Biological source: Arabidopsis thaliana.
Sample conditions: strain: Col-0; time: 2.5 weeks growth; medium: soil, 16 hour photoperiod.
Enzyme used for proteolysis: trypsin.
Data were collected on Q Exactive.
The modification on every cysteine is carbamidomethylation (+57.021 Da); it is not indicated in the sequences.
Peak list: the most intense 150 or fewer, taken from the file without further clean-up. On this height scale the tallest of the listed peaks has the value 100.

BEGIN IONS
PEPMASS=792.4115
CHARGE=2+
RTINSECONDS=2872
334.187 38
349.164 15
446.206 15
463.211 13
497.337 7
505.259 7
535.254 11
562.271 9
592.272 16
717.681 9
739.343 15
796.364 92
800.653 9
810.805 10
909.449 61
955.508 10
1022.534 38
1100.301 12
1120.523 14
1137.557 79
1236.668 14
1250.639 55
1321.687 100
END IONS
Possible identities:
1. VYALDLLGFGWSDK [99%]
Formula: C76H110N16O21
Share of listed intensity explained: 74%
Annotation: 535.254 = y4, 592.272 = y5 +G, 739.343 = y6 +F, 796.364 = y7 +G, 909.449 = y8 +L, 1022.534 = y9 +L, 1137.557 = y10 +D, 1250.639 = y11 +L, 1321.687 = y12 +A, 1120.523 = y10-NH3